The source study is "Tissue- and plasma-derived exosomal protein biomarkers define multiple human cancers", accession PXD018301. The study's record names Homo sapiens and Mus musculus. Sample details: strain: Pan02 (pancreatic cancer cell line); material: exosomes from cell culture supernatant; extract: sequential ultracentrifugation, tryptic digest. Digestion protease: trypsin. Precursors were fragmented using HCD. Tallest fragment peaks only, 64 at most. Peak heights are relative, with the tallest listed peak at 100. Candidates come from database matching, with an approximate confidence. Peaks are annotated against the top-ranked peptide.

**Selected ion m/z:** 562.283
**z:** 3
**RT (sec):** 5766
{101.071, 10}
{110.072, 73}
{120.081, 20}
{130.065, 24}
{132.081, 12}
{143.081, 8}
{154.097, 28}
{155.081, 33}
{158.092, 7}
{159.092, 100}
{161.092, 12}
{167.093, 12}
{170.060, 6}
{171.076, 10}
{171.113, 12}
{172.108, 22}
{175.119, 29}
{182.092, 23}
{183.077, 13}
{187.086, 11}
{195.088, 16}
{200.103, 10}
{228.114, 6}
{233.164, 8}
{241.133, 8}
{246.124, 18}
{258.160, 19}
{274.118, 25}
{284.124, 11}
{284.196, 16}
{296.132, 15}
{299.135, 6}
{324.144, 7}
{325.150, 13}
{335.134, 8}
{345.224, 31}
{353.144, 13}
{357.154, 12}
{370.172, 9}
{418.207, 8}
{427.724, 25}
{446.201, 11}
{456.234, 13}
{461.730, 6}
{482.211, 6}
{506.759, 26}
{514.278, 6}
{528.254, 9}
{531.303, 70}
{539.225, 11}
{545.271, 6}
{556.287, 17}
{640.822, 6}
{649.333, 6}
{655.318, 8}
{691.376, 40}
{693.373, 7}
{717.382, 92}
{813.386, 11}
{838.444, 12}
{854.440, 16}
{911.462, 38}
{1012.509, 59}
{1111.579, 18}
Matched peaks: y1 175.12 | y3 345.22 | y4 531.30 | y5 717.38 | y6 854.44 | y6²⁺ 427.72 | y7 911.46 | y7²⁺ 456.23 | y8 1012.51 | y8²⁺ 506.76 | y9 1111.58 | y9²⁺ 556.29 | y10²⁺ 649.33 | b2 200.10 | y1-NH3 158.09 | y4-NH3 514.28 | y10-NH3²⁺ 640.82 | b2-H2O 182.09 | b2-NH3 183.08 | b3-NH3 284.12 | b4-H2O 370.17 | b6-H2O 655.32 | b8-H2O 813.39 | a1 101.07 | a2 172.11 | int. GH-CO 167.09 | int. GL 171.11 | int. GH 195.09 | int. SW-CO 246.12 | int. SW 274.12 | int. TGH 296.13 | int. HW 324.14 | int. ATSW 446.20 | int. TGHW 482.21 | imm H 110.07 | imm W 159.09
Top hit: QATSWVTGHWWGLR
ID confidence: very strong, 99%
Also possible: none in contention
Modified residues: none | Formula: C79H109N23O19 | Precursor neutral mass: 1683.827 Da | Stretches of unproven order: Q1-A2, T3-S4, G12-L13